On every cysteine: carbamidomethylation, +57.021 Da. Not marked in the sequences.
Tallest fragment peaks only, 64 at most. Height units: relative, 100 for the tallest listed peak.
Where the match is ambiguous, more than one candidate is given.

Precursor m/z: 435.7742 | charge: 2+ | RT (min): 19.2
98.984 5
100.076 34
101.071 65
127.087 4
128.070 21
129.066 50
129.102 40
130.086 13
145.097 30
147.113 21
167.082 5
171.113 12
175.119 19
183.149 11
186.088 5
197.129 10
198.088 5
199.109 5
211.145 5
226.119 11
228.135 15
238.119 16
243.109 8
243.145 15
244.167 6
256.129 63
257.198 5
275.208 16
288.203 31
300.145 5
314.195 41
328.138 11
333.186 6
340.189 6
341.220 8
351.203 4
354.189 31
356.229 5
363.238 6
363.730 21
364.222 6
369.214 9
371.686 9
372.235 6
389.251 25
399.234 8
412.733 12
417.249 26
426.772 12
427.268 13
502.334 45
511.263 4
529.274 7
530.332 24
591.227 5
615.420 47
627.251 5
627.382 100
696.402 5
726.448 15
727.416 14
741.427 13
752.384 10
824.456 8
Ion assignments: a(1)+ (100.076), imm. Q (101.071), b(1)+ (128.070), y(1)-H2O+ (129.102), y(1)-NH3+ (130.086), y(1)+ (147.113), a(2)+ (228.135), b(2)-H2O+ (238.119), b(2)+ (256.129), y(2)-H2O+ (257.198), y(2)+ (275.208), a(3)+ (341.220), b(3)-H2O+ (351.203), INK internal (356.229), y(6)-NH3++ (363.730), b(3)+ (369.214), y(3)+ (389.251), parent-H2O++ (426.772), y(4)+ (502.334), y(5)+ (615.420), y(6)-NH3+ (726.448)
Candidate peptides:
1. (+27.99)-VQIINKK [90%]
Elemental formula: C39H71N11O11 | Calculated mass: 869.5335 Da | Mass error: +0.5 ppm | Bonds covered: 6 of 6 | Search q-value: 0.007 | Protein match: Microtubule-associated protein tau (MAPT, P10636) | Residues: 592-598 | Neutral mass: 869.534 Da

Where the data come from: Organism: Homo sapiens. Experimental condition: treatment: GSK3 beta + SAPK4 (MAPK13) + CK1 delta kinases. Enzyme: trypsin. Instrument: Orbitrap Exploris 480, HCD.